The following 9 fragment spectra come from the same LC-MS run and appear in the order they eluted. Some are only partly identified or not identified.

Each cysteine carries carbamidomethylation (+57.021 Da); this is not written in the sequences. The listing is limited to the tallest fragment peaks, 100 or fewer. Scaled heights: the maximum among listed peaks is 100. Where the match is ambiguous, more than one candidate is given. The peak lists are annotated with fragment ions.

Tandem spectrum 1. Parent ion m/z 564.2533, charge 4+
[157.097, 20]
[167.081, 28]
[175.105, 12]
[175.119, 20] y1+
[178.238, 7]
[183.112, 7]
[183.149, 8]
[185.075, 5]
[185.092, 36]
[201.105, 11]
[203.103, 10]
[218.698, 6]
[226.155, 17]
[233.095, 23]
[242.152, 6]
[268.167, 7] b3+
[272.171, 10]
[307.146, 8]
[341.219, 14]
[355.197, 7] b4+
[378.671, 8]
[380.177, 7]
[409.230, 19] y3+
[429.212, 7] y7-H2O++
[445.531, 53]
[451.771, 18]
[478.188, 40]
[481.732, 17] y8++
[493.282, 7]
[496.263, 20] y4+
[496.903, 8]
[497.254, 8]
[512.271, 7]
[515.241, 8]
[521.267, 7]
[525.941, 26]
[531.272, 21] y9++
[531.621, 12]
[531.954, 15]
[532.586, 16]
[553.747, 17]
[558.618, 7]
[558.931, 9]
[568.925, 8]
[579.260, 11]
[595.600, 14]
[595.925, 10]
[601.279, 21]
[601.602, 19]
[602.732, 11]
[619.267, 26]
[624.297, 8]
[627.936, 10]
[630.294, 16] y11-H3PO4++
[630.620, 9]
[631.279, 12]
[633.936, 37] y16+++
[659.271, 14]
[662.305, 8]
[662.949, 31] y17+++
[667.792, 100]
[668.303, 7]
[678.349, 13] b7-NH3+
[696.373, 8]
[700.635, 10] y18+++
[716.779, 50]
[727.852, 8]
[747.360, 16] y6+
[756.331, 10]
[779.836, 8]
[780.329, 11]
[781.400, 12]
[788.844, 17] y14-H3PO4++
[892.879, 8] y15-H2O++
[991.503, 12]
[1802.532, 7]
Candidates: {"GPLSPKDSDS(ph)EVSQNHSPHR": "strong, 90%", "GPLSPKDS(ph)DSEVSQNHSPHR": "very weak, 5%"}
These differ only in where the modification sits.
Calculated monoisotopic mass: 2252.9812 Da | Precursor error: +1.3 ppm | Cleavages seen: 9 of 19 | Order not shown by the fragments: G1-P2, P5-E11, S13-Q14, N15-H16, P18-H19

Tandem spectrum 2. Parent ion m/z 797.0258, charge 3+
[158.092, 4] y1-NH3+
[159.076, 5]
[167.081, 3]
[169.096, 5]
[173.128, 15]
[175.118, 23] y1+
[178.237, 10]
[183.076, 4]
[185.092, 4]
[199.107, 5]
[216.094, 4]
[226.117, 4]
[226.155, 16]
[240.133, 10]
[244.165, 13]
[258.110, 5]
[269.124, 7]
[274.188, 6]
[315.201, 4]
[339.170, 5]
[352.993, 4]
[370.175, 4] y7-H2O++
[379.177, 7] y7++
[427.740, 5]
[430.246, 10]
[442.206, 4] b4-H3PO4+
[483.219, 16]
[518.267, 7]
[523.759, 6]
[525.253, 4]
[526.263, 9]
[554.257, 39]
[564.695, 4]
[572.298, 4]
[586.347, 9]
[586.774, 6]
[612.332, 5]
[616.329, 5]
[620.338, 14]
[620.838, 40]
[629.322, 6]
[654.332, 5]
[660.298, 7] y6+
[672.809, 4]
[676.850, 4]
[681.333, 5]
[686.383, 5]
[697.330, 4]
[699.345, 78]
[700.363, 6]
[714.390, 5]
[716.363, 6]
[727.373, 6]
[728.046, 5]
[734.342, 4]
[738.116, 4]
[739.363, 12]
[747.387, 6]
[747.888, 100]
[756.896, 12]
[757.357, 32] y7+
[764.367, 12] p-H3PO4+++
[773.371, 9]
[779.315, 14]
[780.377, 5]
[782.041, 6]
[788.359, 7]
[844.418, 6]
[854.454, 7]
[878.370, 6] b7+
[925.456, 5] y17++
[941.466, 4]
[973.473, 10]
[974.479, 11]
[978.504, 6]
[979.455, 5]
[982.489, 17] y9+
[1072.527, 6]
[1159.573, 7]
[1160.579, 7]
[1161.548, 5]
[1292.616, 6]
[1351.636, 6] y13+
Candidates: {"RSS(ph)EPQLCPGNTPKPPGESDR": "weak, 45%", "RS(ph)SEPQLCPGNTPKPPGESDR": "weak, 40%"}
These differ only in where the modification sits.

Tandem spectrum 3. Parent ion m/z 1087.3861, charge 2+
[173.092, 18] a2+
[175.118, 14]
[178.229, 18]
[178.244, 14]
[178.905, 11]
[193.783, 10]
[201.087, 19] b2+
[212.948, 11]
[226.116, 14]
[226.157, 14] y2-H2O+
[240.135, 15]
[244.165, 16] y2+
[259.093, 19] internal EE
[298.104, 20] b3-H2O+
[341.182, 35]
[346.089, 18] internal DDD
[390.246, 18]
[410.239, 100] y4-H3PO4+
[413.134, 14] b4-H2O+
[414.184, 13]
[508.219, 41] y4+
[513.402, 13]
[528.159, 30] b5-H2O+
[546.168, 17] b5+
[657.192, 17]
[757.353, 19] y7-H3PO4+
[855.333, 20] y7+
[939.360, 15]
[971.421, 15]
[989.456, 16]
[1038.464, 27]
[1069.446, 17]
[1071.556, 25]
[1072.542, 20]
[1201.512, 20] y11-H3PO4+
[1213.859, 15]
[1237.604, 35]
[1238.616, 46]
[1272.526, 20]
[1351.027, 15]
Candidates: {"EADDDEEADDDVSEMPS(ph)PK": "strong, 90%"}
Calculated monoisotopic mass: 2172.7566 Da | Precursor error: +0.5 ppm | Cleavages seen: 5 of 18 | Order not shown by the fragments: E1-A2, E6-V12, S13-M15, P16-S17, P18-K19

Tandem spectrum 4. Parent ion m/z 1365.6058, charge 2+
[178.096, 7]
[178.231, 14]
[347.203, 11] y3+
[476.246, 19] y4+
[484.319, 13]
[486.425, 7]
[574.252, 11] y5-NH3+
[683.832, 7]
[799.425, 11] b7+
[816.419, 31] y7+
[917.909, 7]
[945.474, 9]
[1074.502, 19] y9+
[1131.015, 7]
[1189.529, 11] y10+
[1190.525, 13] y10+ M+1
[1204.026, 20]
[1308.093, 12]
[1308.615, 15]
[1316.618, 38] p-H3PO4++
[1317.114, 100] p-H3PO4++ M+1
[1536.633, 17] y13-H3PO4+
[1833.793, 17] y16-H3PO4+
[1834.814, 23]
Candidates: {"LLKEGEEPTVYS(ph)DDEEPKDETAR": "strong, 85%"}
Calculated monoisotopic mass: 2729.1957 Da | Precursor error: +0.5 ppm | Cleavages seen: 6 of 22 | Order not shown by the fragments: L1-E7, P8-D13, P17-D19, T21-R23

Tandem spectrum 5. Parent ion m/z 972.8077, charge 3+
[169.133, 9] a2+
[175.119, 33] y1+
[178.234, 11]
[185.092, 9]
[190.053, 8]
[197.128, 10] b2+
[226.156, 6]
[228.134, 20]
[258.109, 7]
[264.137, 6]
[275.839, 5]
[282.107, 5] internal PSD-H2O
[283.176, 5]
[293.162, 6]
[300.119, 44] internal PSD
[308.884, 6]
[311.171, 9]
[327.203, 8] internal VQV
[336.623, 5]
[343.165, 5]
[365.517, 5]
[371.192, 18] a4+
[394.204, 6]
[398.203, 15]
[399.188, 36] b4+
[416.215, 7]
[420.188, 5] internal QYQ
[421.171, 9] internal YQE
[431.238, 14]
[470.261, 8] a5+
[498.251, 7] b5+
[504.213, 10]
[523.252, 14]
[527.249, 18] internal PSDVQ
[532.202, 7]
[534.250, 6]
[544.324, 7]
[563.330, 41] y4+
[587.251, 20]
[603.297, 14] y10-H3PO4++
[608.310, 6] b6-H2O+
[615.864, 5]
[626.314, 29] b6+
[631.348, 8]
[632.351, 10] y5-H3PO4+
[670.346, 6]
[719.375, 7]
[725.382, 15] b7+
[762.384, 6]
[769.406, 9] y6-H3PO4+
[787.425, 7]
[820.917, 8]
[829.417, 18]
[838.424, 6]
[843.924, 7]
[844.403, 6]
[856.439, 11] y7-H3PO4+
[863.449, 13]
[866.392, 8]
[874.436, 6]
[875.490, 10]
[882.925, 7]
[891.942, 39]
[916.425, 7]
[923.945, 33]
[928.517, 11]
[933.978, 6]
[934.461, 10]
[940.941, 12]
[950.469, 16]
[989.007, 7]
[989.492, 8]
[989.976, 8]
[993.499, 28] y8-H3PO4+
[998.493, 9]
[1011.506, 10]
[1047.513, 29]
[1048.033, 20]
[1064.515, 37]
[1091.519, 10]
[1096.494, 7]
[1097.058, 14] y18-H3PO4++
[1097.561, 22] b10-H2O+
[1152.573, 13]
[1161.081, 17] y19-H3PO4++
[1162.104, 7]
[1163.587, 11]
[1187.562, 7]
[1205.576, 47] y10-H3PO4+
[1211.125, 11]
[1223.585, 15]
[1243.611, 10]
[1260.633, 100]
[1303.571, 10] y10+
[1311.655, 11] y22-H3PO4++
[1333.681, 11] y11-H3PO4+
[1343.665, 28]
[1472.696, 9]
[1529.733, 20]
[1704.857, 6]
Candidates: {"VPSDVQVVQYQELKPDHSHS(ph)PYKR": "strong, 95%", "VPSDVQVVQYQELKPDHS(ph)HSPYKR": "very weak, 5%"}
These differ only in where the modification sits.
Calculated monoisotopic mass: 2915.3967 Da | Precursor error: +1.6 ppm | Cleavages seen: 8 of 23 | Order not shown by the fragments: V1-P2, S3-D4, V8-K14, P15-S20, P21-K23

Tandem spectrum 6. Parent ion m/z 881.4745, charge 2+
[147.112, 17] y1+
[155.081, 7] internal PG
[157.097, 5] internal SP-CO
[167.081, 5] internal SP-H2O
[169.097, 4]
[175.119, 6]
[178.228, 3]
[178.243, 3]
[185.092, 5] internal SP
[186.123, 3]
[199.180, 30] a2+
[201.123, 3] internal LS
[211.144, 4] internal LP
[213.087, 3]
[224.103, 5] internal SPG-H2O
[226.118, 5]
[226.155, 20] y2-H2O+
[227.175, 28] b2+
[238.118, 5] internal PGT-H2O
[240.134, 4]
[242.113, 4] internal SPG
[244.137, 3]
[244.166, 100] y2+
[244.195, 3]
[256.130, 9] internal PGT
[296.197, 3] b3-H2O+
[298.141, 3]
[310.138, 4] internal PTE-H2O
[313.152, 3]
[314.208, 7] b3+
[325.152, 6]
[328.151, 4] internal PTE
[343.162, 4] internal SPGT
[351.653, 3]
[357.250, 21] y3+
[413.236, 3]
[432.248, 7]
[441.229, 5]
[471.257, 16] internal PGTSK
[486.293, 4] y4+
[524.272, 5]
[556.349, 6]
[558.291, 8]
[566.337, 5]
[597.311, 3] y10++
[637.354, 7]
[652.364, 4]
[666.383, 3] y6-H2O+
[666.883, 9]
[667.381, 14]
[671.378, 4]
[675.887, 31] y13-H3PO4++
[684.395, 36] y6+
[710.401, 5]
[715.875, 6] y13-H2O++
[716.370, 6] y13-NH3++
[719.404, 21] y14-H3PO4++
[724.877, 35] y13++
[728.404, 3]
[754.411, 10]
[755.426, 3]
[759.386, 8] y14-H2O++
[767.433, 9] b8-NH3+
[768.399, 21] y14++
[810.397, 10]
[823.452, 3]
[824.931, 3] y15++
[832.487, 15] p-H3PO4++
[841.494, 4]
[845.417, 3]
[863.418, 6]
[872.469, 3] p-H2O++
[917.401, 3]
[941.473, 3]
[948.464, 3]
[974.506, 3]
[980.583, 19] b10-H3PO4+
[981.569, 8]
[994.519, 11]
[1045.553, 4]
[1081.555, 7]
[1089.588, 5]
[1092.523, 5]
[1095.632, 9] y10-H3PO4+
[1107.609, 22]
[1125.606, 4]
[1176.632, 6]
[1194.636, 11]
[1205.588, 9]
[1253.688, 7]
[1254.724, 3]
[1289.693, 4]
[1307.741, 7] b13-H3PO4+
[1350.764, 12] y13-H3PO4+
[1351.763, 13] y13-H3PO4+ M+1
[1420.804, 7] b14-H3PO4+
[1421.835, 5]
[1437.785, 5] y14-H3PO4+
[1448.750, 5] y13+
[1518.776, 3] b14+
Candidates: {"LLSPGTSKIT(ph)PTELPK": "strong, 95%", "LLSPGTS(ph)KITPTELPK": "very weak, 5%"}
These differ only in where the modification sits.
Calculated monoisotopic mass: 1760.9325 Da | Precursor error: +1.1 ppm | Cleavages seen: 9 of 15 | Order not shown by the fragments: P4-T6, S7-T10, P11-T12

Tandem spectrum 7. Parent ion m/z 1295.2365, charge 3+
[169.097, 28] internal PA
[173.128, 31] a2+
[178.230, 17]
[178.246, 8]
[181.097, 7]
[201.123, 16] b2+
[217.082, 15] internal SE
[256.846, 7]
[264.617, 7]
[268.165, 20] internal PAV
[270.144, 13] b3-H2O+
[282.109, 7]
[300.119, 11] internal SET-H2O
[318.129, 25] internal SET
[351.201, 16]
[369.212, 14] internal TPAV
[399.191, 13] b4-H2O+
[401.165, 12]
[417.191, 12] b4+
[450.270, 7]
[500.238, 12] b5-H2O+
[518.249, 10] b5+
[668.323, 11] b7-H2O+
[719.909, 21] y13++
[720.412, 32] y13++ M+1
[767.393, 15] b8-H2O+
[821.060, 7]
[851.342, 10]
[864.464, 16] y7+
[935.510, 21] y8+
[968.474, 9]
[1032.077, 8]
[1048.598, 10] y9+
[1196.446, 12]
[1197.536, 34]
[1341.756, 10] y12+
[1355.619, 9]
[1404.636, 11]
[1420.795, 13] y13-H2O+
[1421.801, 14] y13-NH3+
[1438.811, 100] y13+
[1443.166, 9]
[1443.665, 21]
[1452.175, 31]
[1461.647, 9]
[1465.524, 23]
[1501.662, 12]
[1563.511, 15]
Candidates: {"TVSETPAVPPVS(ph)EDEDDDDDAT(ph)PPPVIAPRPEHTK": "very weak, 15%", "TVSET(ph)PAVPPVSEDEDDDDDAT(ph)PPPVIAPRPEHTK": "very weak, 10%", "TVSET(ph)PAVPPVS(ph)EDEDDDDDATPPPVIAPRPEHTK": "very weak, 10%", "TVS(ph)ETPAVPPVSEDEDDDDDAT(ph)PPPVIAPRPEHTK": "very weak, 10%"}
These differ only in where the modification sits.

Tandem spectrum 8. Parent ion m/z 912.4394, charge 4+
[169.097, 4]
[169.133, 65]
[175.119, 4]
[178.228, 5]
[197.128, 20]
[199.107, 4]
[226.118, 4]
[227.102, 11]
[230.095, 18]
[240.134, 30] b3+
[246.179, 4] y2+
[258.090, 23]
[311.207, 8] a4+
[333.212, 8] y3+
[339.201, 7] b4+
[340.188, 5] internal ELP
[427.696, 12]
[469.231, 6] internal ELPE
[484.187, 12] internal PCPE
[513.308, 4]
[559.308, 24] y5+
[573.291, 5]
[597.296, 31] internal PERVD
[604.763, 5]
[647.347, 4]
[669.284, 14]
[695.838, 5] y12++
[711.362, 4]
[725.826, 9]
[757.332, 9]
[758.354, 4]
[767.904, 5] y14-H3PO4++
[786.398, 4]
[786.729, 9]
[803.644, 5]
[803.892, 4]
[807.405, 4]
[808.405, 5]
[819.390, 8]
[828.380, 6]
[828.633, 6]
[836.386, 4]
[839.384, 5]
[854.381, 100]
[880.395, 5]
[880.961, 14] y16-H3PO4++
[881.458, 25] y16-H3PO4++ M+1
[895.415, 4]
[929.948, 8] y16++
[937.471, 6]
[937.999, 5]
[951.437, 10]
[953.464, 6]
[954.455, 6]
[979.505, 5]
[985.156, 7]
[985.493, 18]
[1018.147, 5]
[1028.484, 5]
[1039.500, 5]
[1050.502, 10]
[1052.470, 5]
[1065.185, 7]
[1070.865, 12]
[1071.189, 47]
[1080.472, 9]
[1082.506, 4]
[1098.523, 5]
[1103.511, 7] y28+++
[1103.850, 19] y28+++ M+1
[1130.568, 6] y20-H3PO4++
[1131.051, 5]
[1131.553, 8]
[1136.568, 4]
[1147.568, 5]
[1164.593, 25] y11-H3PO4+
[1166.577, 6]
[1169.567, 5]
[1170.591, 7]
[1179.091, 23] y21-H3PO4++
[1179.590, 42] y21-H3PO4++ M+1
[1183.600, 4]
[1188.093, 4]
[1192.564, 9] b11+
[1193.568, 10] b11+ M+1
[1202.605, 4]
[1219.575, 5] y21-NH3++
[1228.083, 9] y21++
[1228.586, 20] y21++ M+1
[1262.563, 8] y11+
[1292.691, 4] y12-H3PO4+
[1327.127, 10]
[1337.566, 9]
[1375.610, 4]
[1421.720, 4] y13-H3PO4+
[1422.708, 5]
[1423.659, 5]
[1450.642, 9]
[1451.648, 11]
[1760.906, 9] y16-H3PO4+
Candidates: {"AAPVPCPERVDPPCELPELEKPERGPS(ph)PESVK": "strong, 90%"}
Calculated monoisotopic mass: 3645.7208 Da | Precursor error: +2.1 ppm | Cleavages seen: 9 of 31 | Order not shown by the fragments: A1-P3, P5-D11, P12-L16, P17-E20, P22-S27, P28-E29, V31-K32

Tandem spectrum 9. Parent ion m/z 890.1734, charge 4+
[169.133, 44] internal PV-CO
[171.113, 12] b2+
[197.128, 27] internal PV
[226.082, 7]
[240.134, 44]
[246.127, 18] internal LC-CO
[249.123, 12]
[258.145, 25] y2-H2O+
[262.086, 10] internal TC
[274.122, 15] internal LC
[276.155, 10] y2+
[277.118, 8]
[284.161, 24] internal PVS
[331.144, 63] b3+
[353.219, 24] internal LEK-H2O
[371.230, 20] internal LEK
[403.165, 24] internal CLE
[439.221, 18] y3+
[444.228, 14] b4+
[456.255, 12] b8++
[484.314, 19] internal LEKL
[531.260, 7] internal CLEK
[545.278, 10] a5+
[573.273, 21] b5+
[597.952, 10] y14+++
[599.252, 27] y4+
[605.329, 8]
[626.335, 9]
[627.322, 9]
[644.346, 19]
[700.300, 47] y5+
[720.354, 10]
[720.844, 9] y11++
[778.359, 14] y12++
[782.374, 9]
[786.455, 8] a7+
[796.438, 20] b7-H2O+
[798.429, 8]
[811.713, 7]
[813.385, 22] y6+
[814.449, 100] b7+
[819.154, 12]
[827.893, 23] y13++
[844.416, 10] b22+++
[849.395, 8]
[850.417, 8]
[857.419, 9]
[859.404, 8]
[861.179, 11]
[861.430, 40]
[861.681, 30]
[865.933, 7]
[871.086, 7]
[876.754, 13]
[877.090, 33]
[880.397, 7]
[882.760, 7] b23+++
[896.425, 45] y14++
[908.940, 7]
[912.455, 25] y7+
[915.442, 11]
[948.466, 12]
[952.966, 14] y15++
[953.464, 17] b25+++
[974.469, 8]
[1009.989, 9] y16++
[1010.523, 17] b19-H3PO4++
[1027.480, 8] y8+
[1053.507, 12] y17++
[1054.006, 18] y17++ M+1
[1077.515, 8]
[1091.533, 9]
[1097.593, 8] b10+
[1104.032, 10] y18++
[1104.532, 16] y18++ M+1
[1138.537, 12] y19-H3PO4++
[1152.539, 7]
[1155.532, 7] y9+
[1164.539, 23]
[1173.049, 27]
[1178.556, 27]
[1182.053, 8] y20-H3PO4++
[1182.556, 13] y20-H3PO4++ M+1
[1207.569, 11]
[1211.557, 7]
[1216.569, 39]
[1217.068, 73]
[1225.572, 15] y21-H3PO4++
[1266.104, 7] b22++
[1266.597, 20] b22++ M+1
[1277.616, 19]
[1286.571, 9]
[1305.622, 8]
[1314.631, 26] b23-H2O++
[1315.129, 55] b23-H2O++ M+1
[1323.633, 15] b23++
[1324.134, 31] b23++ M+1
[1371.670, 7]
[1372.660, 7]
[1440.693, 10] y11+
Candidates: {"GLCLEKLPVSSS(ph)TSNLHVDREQDVITCYEK": "moderate, 75%", "GLCLEKLPVSS(ph)STSNLHVDREQDVITCYEK": "very weak, 15%", "GLCLEKLPVSSST(ph)SNLHVDREQDVITCYEK": "very weak, 5%"}
These differ only in where the modification sits.

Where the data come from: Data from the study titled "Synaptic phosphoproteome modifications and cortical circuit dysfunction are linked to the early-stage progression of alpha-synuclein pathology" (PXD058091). Taxonomy: Mus musculus. Sample details: strain: C57; material: sensorimotor cortex homogenate; treatment: alpha-synuclein preformed fibrils; time: 3 months post-injection; extract: phosphopeptide enrichment (PolyMAC). Cleavage enzyme: trypsin. How were the spectra acquired? On Orbitrap Fusion Lumos, using HCD.